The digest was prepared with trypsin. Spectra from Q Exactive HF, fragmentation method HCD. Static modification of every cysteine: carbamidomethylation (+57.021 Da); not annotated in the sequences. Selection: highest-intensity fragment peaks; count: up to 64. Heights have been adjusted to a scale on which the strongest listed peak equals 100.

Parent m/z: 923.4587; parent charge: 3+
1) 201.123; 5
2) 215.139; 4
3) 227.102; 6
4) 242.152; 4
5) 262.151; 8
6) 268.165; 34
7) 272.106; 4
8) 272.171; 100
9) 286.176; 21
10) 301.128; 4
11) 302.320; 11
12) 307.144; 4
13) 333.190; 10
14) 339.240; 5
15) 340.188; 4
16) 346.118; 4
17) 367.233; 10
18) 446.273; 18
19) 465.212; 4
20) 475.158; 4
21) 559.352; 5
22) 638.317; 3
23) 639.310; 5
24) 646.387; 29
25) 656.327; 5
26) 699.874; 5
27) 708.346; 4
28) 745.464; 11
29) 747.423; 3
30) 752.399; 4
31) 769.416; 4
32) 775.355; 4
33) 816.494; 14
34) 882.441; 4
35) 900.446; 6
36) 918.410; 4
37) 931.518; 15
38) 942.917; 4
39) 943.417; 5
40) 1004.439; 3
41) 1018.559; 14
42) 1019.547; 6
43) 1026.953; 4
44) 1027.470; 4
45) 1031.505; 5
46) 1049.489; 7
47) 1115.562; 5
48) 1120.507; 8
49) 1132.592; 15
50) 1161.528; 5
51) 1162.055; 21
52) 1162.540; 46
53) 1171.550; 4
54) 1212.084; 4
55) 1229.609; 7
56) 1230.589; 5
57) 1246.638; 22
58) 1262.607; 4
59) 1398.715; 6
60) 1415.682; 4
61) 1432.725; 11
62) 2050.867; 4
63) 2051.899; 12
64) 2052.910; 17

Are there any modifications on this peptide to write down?
No, there is none to report.

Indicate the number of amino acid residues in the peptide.
26 residues long.

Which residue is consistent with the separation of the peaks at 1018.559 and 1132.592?
Observed 114.033, residue mass 114.043, matched to asparagine (N).

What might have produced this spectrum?
LANGQTALMMASFWNNSDAVSILASR
Match confidence: 99%
Alternative assignments: none

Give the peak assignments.
268.165 is internal TAL-H2O | 646.387 is y6 | 1246.638 is y12 | 286.176 is internal TAL | 446.273 is y4 | 931.518 is y9 | 1132.592 is y11 | 1018.559 is y10 | 816.494 is y8 | 1432.725 is y13 | 745.464 is y7 | 333.190 is y3 | 262.151 is y2 | 1229.609 is y12-NH3 | 900.446 is b9 | 639.310 is b7-NH3 | 1115.562 is y11-NH3 | 656.327 is b7 | 559.352 is y5 | 1031.505 is b10 | 1415.682 is y13-NH3 | 882.441 is b9-H2O | 769.416 is b8 | 752.399 is b8-NH3 | 1171.550 is b12-H2O | 708.346 is y13-NH3++ | 638.317 is b7-H2O

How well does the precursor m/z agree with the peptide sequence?
The deviation from the calculated m/z of 923.4547 is +4.4 ppm.